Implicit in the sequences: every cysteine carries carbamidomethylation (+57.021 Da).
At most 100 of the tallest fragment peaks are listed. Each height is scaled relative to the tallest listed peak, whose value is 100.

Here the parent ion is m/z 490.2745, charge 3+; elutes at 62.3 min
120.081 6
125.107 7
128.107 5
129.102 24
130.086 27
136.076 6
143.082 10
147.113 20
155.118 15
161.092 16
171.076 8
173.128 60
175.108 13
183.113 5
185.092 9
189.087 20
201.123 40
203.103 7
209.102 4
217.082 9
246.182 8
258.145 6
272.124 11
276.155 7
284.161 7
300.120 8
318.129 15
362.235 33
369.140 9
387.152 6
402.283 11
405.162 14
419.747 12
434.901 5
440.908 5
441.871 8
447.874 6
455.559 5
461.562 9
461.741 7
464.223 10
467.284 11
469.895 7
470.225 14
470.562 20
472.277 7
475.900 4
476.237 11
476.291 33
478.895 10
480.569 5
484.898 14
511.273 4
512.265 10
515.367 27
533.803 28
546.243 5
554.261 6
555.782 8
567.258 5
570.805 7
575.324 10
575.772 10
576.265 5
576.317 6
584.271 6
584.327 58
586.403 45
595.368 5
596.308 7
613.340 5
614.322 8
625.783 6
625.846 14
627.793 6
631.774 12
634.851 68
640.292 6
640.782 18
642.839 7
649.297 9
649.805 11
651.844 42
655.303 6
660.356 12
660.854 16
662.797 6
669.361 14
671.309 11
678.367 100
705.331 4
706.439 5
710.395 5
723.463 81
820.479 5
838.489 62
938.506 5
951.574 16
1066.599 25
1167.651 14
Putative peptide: LSTTDIDHALRVK [99%]
Mods: none; Elemental formula: C63H109N19O21; Monoisotopic mass: 1467.8045 Da; Precursor error: -2.0 ppm; Explained intensity: 66%; Cleavages seen: 12 of 12; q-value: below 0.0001; Source protein: Transcription initiation factor TFIID subunit 6 (LOC113492730, A0A7E5VCY3); Organism: Trichoplusia ni; Residues the ladder does not order: none
Annotation:
y1-H2O: 129.102
y1-NH3: 130.086
y1: 147.113
int. ST-CO: 161.092
int. ST-H2O: 171.076
a2: 173.128
int. TT-CO: 175.108
b2-H2O: 183.113
int. TT-H2O: 185.092
int. ST: 189.087
b2: 201.123
int. TT: 203.103
int. HA: 209.102
int. TD: 217.082
y2: 246.182
b3-H2O: 284.161
int. TTD-H2O: 300.120
int. TTD: 318.129
y6²⁺: 362.235
y3: 402.283
int. STTD: 405.162
y7²⁺: 419.747
y8-H2O²⁺: 467.284
y8²⁺: 476.291
y4: 515.367
y9²⁺: 533.803
y10-H2O²⁺: 575.324
y10²⁺: 584.327
y5: 586.403
y11-H2O²⁺: 625.846
y11²⁺: 634.851
y12-H2O²⁺: 669.361
y12²⁺: 678.367
y6-NH3: 706.439
y6: 723.463
y7-H2O: 820.479
y7: 838.489
y8: 951.574
y9: 1066.599
y10: 1167.651

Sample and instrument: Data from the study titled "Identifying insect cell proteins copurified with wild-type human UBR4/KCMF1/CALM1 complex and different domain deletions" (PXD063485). Sample from Trichoplusia ni. The proteins had been digested by trypsin. Instrument used: Orbitrap Exploris 480. Fragmentation used: HCD.